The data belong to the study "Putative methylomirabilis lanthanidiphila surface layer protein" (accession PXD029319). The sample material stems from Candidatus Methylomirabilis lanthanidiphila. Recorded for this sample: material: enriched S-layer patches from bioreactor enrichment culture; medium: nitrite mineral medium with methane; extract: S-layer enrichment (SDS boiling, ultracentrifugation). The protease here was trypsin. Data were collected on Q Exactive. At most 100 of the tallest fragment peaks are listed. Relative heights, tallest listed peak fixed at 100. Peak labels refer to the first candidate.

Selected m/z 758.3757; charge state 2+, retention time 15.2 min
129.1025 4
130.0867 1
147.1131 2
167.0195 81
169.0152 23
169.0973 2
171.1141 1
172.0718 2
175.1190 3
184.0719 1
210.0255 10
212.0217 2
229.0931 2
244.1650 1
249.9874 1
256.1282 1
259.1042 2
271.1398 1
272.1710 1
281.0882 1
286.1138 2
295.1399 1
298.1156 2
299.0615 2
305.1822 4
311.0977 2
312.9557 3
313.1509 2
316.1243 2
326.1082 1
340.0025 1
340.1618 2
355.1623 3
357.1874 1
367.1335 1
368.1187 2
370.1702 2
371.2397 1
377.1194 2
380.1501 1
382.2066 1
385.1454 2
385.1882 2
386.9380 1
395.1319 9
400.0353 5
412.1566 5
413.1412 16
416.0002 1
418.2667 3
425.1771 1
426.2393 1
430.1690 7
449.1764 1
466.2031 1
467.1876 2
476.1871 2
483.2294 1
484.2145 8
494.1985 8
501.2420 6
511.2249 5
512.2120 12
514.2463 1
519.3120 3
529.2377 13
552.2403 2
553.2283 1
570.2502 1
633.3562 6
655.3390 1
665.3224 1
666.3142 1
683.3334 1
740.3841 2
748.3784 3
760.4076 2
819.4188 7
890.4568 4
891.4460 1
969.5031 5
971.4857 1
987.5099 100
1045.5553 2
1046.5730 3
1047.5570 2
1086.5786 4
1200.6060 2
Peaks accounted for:
  129.10 y1-H2O
  130.09 y1-NH3
  147.11 y1
  169.10 int. PA
  171.11 int. LG
  172.07 int. GN
  184.07 b3-H2O
  229.09 int. GGN
  259.10 b4
  271.14 int. GNV
  286.11 int. GGGN
  298.12 b5-H2O
  305.18 y3
  316.12 b5
  355.16 int. PAAD
  382.21 int. NVPA
  412.16 b6-H2O
  413.14 b6-NH3
  418.27 y4
  430.17 b6
  501.24 a7
  511.22 b7-H2O
  512.21 b7-NH3
  519.31 y5
  529.24 b7
  570.25 int. PAADNT
  633.36 y6
  748.38 y7
  819.42 y8
  890.46 y9
  969.50 y10-H2O
  987.51 y10
  1086.58 y11
  1200.61 y12
Assignment: SGGGGNVPAADNTLGTK (secure)
Elemental formula: C61H102N20O25
Monoisotopic mass: 1514.7325 Da
Precursor mass error: +2.9 ppm
Explained intensity: 51%
Protein: IPTL-CTERM protein sorting domain-containing protein (MELA_00855, A0A564ZIL9)
Location: 155-171
Termini: one end was not made by the enzyme